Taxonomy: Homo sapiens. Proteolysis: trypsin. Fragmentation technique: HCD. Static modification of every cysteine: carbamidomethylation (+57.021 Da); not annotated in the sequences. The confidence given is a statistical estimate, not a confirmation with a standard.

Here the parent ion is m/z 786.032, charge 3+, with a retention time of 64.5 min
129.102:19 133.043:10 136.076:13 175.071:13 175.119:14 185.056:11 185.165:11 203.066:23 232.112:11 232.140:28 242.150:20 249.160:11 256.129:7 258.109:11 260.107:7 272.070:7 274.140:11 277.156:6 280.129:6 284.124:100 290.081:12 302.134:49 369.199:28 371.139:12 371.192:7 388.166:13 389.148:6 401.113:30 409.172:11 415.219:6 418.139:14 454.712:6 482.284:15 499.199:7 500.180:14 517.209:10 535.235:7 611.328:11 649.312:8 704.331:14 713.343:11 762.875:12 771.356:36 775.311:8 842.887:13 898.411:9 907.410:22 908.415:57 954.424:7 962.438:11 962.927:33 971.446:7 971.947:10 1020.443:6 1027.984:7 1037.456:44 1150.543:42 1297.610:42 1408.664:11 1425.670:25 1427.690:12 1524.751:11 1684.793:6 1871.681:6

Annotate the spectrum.
175.119 (y(1) +R) | 232.140 (y(2) +G) | 369.199 (y(3) +H) | 482.284 (y(4) +L) | 611.328 (y(5) +E) | 771.356 (y(6) +C) | 908.415 (y(7) +H) | 454.712 (y(7)^2) | 1037.456 (y(8) +E) | 1150.543 (y(9) +L) | 1297.610 (y(10) +F) | 649.312 (y(10)^2) | 1425.670 (y(11) +Q) | 713.343 (y(11)^2) | 1524.751 (y(12) +V) | 762.875 (y(12)^2) | 842.887 (y(13)^2 +C) | 907.410 (y(14)^2 +E) | 971.446 (y(15)^2 +Q) | 1027.984 (y(16)^2 +I) | 203.066 (b(2) +DS) | 302.134 (b(3) +V) | 415.219 (b(4) +I) | 1020.443 (y(8)-NH3) | 704.331 (y(11)-H2O^2) | 898.411 (y(14)-H2O^2) | 962.438 (y(15)-H2O^2) | 962.927 (y(15)-NH3^2) | 185.056 (b(2)-H2O) | 284.124 (b(3)-H2O) | 175.071 (a(2)) | 274.140 (a(3)) | 232.112 (internal CV-CO) | 242.150 (internal IQ) | 258.109 (internal QE) | 260.107 (internal CV) | 272.070 (internal EC-H2O) | 290.081 (internal EC) | 371.139 (internal ECV-H2O) | 371.192 (internal IQE) | 388.166 (internal CVQ) | 389.148 (internal ECV) | 418.139 (internal QEC) | 517.209 (internal QECV) | 535.235 (internal CVQF) | 133.043 (C(cam) immonium) | 971.947 (y(15)^2 isotope)

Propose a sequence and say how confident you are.
DSVIQECVQFLEHCELHGR (confidence 99%)

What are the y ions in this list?
y1, y2, y3, y4, y5, y6, y7, y8, y9, y10, y11, y12, y13, y14, y15 and y16.